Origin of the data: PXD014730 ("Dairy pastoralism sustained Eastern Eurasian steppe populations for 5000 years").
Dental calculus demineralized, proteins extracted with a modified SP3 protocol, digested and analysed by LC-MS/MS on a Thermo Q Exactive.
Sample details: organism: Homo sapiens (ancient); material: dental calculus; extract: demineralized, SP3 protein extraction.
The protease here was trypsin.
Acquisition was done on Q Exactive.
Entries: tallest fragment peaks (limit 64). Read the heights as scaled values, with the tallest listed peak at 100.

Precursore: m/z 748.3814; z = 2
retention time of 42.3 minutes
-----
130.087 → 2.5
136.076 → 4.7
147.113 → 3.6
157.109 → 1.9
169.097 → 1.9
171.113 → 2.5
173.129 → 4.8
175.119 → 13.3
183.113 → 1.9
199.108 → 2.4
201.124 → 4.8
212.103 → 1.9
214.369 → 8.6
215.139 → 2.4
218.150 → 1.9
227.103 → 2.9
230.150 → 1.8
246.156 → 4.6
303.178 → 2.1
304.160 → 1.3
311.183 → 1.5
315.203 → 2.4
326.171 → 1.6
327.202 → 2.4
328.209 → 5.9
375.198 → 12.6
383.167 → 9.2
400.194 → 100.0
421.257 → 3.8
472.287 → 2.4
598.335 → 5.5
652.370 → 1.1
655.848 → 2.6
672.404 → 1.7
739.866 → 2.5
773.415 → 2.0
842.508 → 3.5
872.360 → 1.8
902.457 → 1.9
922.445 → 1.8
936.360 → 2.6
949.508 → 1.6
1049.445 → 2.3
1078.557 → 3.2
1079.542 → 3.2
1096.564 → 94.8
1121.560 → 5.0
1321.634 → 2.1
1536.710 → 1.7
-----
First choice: RAGDPPQ[Deamidated]LIGN[Deamidated]AER
Confidence in the match: very strong, 99%
Close rivals: none in contention
Chemical formula: C62H102N20O23 | Error: +3.7 ppm | Bonds covered: 7 of 13
Annotated peaks: 175.119 y1+ +R; 304.160 y2+ +E; 375.198 y3+ +A; 773.415 y7+; 902.457 y8+ +Q[Deamidated]; 1096.564 y10+ +PP; 400.194 b4+; 949.508 b9+; 1121.560 b11+ +GN[Deamidated]; 1321.634 b13+ +AE; 157.109 y1-H2O+; 1078.557 y10-H2O+; 1079.542 y10-NH3+; 383.167 b4-NH3+; 739.866 prec-NH3++; 171.113 internal-IG; 199.108 internal-PQ[Deamidated]-CO; 227.103 internal-PQ[Deamidated]